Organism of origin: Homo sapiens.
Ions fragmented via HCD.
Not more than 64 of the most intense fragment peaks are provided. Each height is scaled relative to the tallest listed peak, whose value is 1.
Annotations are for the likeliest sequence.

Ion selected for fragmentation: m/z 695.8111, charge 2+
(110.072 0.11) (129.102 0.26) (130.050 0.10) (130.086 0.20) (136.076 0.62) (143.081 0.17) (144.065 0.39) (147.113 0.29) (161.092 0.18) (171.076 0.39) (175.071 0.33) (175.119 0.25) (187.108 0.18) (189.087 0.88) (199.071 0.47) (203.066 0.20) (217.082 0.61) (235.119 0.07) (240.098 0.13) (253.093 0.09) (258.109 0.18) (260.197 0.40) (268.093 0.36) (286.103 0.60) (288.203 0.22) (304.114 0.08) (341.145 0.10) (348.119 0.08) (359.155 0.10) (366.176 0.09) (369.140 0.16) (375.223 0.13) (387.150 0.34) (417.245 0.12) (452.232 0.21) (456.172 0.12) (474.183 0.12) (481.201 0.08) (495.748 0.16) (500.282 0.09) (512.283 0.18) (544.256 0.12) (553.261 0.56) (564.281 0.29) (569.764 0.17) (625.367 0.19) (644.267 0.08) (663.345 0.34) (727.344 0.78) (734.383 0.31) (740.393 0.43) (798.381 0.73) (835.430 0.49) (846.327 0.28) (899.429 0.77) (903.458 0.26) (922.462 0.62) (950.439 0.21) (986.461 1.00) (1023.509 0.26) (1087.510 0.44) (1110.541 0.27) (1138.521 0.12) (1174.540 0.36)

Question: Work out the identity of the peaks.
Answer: 175.119 y1 | 288.203 y2 | 417.245 y3 | 564.281 y4 | 727.344 y5 | 798.381 y6 | 899.429 y7 | 986.461 y8 | 1087.510 y9 | 544.256 y9++ | 1174.540 y10 | 217.082 b2 | 304.114 b3 | 500.282 y4-CH4SO | 663.345 y5-CH4SO | 734.383 y6-CH4SO | 835.430 y7-CH4SO | 922.462 y8-CH4SO | 1023.509 y9-CH4SO | 1110.541 y10-CH4SO | 199.071 b2-H2O | 286.103 b3-H2O | 387.150 b4-H2O | 474.183 b5-H2O | 189.087 a2 | 136.076 imm Y

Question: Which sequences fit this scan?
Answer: DTSTSTAYM(+15.99)ELR 99%

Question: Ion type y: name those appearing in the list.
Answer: y1, y2, y3, y4, y5, y6, y7, y8, y9 and y10.

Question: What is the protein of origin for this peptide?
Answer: Immunoglobulin heavy variable 1-18 (IGHV1-18, A0A0C4DH31), residues 92 to 103.